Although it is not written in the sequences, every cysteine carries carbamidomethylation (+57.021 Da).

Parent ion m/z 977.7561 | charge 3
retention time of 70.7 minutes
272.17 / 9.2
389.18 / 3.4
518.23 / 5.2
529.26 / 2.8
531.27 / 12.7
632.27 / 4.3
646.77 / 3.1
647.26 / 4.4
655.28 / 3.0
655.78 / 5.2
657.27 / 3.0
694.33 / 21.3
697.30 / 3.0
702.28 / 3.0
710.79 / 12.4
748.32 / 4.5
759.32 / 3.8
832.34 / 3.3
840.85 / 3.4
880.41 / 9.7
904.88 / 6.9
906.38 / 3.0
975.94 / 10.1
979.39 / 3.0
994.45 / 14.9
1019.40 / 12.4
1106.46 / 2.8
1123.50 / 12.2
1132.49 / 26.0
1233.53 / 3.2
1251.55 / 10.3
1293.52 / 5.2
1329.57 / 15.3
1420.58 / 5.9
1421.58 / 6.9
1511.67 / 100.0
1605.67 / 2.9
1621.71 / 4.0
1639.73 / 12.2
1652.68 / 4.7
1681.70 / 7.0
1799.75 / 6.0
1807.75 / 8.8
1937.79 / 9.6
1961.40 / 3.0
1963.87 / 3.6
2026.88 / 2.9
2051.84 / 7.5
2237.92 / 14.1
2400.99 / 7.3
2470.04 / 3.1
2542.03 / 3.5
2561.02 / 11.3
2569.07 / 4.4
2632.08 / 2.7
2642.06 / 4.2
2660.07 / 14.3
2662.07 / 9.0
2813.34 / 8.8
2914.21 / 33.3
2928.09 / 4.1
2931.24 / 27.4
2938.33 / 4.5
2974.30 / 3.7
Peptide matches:
* MFIHCNTDLCQPYQENWYCVPR | 99%
Backbone bonds with an ion: 14 of 21
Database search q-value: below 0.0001
Fragment annotation:
272.17 / 9.2 [y2+]
389.18 / 3.4 [int(QPY)]
518.23 / 5.2 [int(PYQE)]
529.26 / 2.8 [b4+]
531.27 / 12.7 [y4+]
632.27 / 4.3 [int(PYQEN)]
646.77 / 3.1 [b10++]
647.26 / 4.4 [b10++ 13C]
655.28 / 3.0 [unassigned]
655.78 / 5.2 [unassigned]
657.27 / 3.0 [unassigned]
694.33 / 21.3 [y5+]
697.30 / 3.0 [unassigned]
702.28 / 3.0 [b11-NH3++]
710.79 / 12.4 [b11++]
748.32 / 4.5 [unassigned]
759.32 / 3.8 [b12++]
832.34 / 3.3 [b13-NH3++]
840.85 / 3.4 [b13++]
880.41 / 9.7 [y6+]
904.88 / 6.9 [b14++]
906.38 / 3.0 [unassigned]
975.94 / 10.1 [unassigned]
979.39 / 3.0 [unassigned]
994.45 / 14.9 [y7+]
1019.40 / 12.4 [b8+]
1106.46 / 2.8 [y8-NH3+]
1123.50 / 12.2 [y8+]
1132.49 / 26.0 [b9+]
1233.53 / 3.2 [unassigned]
1251.55 / 10.3 [y9+]
1293.52 / 5.2 [unassigned]
1329.57 / 15.3 [unassigned]
1420.58 / 5.9 [b11+]
1421.58 / 6.9 [b11+ 13C]
1511.67 / 100.0 [y11+]
1605.67 / 2.9 [unassigned]
1621.71 / 4.0 [y12-H2O+]
1639.73 / 12.2 [y12+]
1652.68 / 4.7 [unassigned]
1681.70 / 7.0 [unassigned]
1799.75 / 6.0 [y13+]
1807.75 / 8.8 [unassigned]
1937.79 / 9.6 [b15+]
1961.40 / 3.0 [unassigned]
1963.87 / 3.6 [unassigned]
2026.88 / 2.9 [unassigned]
2051.84 / 7.5 [b16+]
2237.92 / 14.1 [b17+]
2400.99 / 7.3 [b18+]
2470.04 / 3.1 [unassigned]
2542.03 / 3.5 [unassigned]
2561.02 / 11.3 [b19+]
2569.07 / 4.4 [unassigned]
2632.08 / 2.7 [a20+]
2642.06 / 4.2 [b20-H2O+]
2660.07 / 14.3 [b20+]
2662.07 / 9.0 [unassigned]
2813.34 / 8.8 [unassigned]
2914.21 / 33.3 [unassigned]
2928.09 / 4.1 [unassigned]
2931.24 / 27.4 [precursor+]
2938.33 / 4.5 [unassigned]
2974.30 / 3.7 [unassigned]

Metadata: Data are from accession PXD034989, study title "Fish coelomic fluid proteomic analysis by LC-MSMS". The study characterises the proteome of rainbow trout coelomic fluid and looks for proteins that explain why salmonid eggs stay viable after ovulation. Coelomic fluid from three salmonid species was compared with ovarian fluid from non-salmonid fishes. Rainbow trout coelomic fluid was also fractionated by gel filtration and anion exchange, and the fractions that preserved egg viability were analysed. Protease: trypsin. Source instrument: timsTOF Pro.